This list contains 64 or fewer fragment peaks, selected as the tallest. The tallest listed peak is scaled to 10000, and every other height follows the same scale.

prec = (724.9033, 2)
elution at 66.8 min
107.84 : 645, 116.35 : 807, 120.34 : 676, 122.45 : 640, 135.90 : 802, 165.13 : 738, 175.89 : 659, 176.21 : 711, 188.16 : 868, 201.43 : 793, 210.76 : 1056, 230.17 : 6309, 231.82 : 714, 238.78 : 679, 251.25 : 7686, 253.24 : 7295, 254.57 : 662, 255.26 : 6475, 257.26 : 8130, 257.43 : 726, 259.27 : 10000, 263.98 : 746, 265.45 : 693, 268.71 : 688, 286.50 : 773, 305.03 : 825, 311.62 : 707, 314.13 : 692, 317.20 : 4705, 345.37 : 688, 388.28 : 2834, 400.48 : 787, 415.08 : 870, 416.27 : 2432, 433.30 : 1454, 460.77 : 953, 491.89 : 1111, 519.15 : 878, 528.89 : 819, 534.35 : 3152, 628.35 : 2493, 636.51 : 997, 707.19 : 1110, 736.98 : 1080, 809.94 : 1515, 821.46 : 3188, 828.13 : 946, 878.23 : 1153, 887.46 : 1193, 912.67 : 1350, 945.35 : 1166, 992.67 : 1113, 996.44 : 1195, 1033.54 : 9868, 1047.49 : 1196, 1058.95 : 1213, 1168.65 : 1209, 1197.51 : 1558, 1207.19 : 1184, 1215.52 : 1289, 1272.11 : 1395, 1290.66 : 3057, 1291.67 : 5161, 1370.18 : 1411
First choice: (tmt)-SVPDGTETGK(tmt)
How sure: very strong
Alternatives: none close
Modified residues: a TMT 6/10/11-plex tag on the N-terminus and a TMT 6/10/11-plex tag on K10; Molecular formula: C56[13C]8H107N13[15N]2O22; Calculated monoisotopic mass: 1447.7924 Da; Error: -0.3 ppm; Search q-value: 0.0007; Species: Mytilus galloprovincialis; Neutral mass: 1447.792 Da
Marked peaks: 230.17 whole tag | 317.20 b1 | 388.28 a2 | 416.27 b2 | 433.30 y2 | 534.35 y3 | 628.35 b4 | 821.46 y6 | 1033.54 y8

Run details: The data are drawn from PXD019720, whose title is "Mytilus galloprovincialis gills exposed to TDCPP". Sample source (organism): Mytilus galloprovincialis. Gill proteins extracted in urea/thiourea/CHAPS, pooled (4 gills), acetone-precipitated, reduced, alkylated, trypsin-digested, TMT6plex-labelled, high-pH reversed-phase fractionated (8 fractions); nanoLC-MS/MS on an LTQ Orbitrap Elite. Protease for the digest: trypsin. Spectra were acquired on LTQ Orbitrap Elite.